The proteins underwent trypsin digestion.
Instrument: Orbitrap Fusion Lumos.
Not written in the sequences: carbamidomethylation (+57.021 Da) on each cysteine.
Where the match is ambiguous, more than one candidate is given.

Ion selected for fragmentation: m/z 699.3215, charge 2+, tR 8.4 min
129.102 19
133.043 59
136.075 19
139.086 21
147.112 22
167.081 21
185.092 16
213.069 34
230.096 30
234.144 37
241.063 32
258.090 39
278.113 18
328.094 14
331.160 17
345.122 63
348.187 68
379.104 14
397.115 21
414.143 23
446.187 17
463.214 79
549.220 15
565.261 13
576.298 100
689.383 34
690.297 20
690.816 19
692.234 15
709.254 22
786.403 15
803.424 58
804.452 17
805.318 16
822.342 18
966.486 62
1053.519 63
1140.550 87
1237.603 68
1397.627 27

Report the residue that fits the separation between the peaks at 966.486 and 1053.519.
Here the gap is 87.033, a match for serine (S) with its residue mass of 87.032.

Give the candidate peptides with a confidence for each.
CPSSYNILDNSK, probability 0.99

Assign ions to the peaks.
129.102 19 y1-H2O
133.043 59 a1
136.075 19 Y immonium
139.086 21 ?
147.112 22 y1
167.081 21 internal PS-H2O
185.092 16 internal PS
213.069 34 ?
230.096 30 a2
234.144 37 y2
241.063 32 ?
258.090 39 b2
278.113 18 internal YN
328.094 14 ?
331.160 17 y3-NH3
345.122 63 b3
348.187 68 y3
379.104 14 ?
397.115 21 ?
414.143 23 b4-H2O
446.187 17 y4-NH3
463.214 79 y4
549.220 15 ?
565.261 13 ?
576.298 100 y5
689.383 34 y6
690.297 20 ?
690.816 19 ?
692.234 15 b6-NH3
709.254 22 b6
786.403 15 y7-NH3
803.424 58 y7
804.452 17 ?
805.318 16 b7-NH3
822.342 18 b7
966.486 62 y8
1053.519 63 y9
1140.550 87 y10
1237.603 68 y11
1397.627 27 precursor